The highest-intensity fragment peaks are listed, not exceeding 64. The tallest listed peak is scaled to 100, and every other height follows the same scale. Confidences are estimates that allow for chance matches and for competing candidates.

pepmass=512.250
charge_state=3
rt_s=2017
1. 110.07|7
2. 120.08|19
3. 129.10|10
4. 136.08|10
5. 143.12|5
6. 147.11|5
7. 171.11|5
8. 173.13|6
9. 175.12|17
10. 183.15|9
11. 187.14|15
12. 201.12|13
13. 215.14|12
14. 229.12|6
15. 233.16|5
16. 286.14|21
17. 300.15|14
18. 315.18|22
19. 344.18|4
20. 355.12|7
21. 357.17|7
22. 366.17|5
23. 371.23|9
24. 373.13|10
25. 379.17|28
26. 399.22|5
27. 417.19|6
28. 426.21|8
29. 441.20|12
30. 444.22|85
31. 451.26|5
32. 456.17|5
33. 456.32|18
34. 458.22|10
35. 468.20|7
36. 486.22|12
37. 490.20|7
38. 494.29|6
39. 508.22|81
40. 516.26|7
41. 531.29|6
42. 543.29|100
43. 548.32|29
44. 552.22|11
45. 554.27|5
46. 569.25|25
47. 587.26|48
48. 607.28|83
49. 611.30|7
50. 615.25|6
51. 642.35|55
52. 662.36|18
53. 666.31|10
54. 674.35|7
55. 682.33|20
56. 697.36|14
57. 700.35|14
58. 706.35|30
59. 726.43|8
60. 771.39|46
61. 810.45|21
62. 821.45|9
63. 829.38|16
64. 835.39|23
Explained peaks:
- y1 +R, 175.12
- y3 +GM(ox), 379.17
- y4 +E, 508.22
- y5 +V, 607.28
- y6 +V, 706.35
- y7 +E, 835.39
- b2 +TL, 215.14
- b3 +E, 344.18
- b4 +N, 458.22
- b5 +E, 587.26
- b6 +L, 700.35
- b7 +E, 829.38
- y3-64, 315.18
- y4-64, 444.22
- y4-18, 490.20
- y5-64, 543.29
- y6-64, 642.35
- y7-64, 771.39
- b4-17, 441.20
- b5-18, 569.25
- b6-18, 682.33
- a2, 187.14
- int VEG, 286.14
- int ENE-18, 355.12
- int LEN, 357.17
- int ENE, 373.13
- int LENE, 486.22
Peptide matches:
1) TLENELEVVEGM(ox)R: 99%
Modified residues: oxidation on M12
Theoretical neutral mass: 1533.7345 Da
Intensity explained: 70%
Cleavages seen: 10 of 12
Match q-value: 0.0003
Source protein: Uncharacterized protein (PPAR00522_LOCUS16354, A0A7S0V829)
Position in protein: 209-221
Order not fixed by the main ion series: T1-L2, G11-M12

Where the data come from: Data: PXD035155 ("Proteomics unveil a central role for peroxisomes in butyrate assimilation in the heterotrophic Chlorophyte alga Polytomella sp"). Sample origin: Polytomella sp. SAG 198.80. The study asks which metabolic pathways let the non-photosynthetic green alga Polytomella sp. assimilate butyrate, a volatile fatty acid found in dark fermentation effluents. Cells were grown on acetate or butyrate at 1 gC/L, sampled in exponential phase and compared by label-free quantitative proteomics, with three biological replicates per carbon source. Recorded for this sample: strain: SAG 198.80; material: cells; medium: HBP medium with butyrate (1 gC/L); time: exponential growth phase. Protein digestion was performed with trypsin. The instrument in this experiment was Q Exactive HF.